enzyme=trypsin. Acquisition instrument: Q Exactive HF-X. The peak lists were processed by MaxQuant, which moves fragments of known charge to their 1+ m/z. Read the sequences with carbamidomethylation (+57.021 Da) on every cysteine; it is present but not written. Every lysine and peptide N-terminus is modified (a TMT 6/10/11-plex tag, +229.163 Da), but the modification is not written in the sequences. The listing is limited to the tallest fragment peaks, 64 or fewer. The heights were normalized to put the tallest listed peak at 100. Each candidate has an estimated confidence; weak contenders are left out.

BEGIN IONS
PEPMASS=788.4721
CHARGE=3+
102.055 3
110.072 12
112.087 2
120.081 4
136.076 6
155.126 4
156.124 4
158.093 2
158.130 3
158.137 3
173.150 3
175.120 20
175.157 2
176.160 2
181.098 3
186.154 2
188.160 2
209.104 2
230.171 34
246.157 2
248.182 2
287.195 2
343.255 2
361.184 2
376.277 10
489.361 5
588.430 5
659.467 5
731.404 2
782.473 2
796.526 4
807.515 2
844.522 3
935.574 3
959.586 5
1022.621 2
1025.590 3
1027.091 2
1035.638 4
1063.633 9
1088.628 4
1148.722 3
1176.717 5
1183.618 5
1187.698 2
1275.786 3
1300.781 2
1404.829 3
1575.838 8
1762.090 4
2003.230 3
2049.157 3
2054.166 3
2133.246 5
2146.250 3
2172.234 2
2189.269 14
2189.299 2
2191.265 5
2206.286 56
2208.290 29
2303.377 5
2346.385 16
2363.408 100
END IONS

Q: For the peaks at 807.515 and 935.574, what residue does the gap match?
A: The residue matching the gap of 128.059 is glutamine (Q), residue mass 128.059.

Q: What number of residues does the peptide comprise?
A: Peptide length = 14 residues.

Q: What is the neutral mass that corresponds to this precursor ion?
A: 2362.394 Da, where the mass equals 3 times (m/z − 1.00728).

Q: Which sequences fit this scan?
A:
* GYKQQLVEKLQGER (prob. 99%)

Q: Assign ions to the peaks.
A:
m/z 175.12: y(1)
m/z 361.18: y(3)
m/z 181.10: y(3)(2+)
m/z 959.59: y(6)
m/z 1088.63: y(7)
m/z 1187.70: y(8)
m/z 1300.78: y(9)
m/z 287.20: b(1)
m/z 807.52: b(3)
m/z 935.57: b(4)
m/z 1063.63: b(5)
m/z 1176.72: b(6)
m/z 1275.79: b(7)
m/z 1404.83: b(8)
m/z 1762.09: b(9)
m/z 2003.23: b(11)
m/z 2189.30: b(13)
m/z 158.09: y(1)-NH3
m/z 1035.64: a(5)
m/z 1148.72: a(6)
m/z 782.47: precursor-H2O(3+)
m/z 2363.41: precursor
m/z 102.06: imm E
m/z 112.09: imm R-NH3
m/z 136.08: imm Y
m/z 230.17: cleaved tag

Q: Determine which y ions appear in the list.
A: y1, y3, y6, y7, y8 and y9.

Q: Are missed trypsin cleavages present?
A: The enzyme failed to cut after K3 and K9, giving a count of 2.

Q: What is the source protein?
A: Cell division cycle and apoptosis regulator protein 1 (CCAR1, Q8IX12), residues 592 to 605.

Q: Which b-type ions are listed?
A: b1, b3, b4, b5, b6, b7, b8, b9, b11 and b13.